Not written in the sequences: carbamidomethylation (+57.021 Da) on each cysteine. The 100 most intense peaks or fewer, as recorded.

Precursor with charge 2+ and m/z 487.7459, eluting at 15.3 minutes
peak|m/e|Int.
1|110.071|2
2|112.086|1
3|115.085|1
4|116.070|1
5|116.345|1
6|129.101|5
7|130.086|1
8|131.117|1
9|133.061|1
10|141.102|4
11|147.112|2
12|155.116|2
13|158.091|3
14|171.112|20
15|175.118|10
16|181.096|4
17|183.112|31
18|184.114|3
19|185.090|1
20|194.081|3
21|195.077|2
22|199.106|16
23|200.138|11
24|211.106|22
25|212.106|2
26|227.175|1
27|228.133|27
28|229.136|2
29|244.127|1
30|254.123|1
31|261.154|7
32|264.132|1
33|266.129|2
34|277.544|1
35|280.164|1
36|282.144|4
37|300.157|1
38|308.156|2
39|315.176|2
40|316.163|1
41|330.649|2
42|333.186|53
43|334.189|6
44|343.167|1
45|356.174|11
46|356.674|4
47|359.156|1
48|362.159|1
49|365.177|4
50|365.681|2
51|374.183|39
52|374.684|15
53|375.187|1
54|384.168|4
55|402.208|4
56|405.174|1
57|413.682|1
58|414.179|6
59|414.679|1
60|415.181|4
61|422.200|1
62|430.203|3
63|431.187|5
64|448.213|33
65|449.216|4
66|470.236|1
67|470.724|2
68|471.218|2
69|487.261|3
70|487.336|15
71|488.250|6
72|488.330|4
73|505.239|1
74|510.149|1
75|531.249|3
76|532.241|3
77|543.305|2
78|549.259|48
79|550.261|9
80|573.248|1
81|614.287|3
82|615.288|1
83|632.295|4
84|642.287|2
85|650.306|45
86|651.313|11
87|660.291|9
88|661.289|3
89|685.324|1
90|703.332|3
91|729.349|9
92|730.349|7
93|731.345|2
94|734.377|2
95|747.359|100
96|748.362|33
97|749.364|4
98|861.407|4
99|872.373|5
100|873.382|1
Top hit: LNPTTN[+0.9840]GTR, 0.99
Molecular formula: C39H67N13O16 | Backbone bonds with an ion: 7 of 8 | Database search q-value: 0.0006 | Residues the ladder does not order: G7-T8
Fragment assignments: 112.086 (immonium R-NH3), 158.091 (y(1)-NH3), 171.112 (int. PT-CO), 175.118 (y(1)), 181.096 (int. PT-H2O), 199.106 (int. PT), 200.138 (a(2)), 211.106 (b(2)-NH3), 228.133 (b(2)), 229.136 (b(2) isotope), 266.129 (y(5)-H2O 2+), 308.156 (b(3)-NH3), 315.176 (y(3)-H2O), 316.163 (y(3)-NH3), 333.186 (y(3)), 334.189 (y(3) isotope), 365.177 (y(7)-H2O 2+), 365.681 (y(7)-H2O 2+ isotope), 374.183 (y(7) 2+), 374.684 (y(7) 2+ isotope), 375.187 (y(7) 2+ 2nd isotope), 415.181 (int. PTTN[+0.9840]), 422.200 (y(8)-H2O 2+), 430.203 (y(4)-H2O), 431.187 (y(4)-NH3), 448.213 (y(4)), 449.216 (y(4) isotope), 531.249 (y(5)-H2O), 549.259 (y(5)), 550.261 (y(5) isotope), 573.248 (int. PTTN[+0.9840]GT), 632.295 (y(6)-H2O), 650.306 (y(6)), 651.313 (y(6) isotope), 729.349 (y(7)-H2O), 730.349 (y(7)-H2O isotope), 747.359 (y(7)), 748.362 (y(7) isotope), 749.364 (y(7) 2nd isotope), 861.407 (y(8))

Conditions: Proteolysis: trypsin. The fragmentation method was HCD, and the measurements were made on Orbitrap Exploris 480.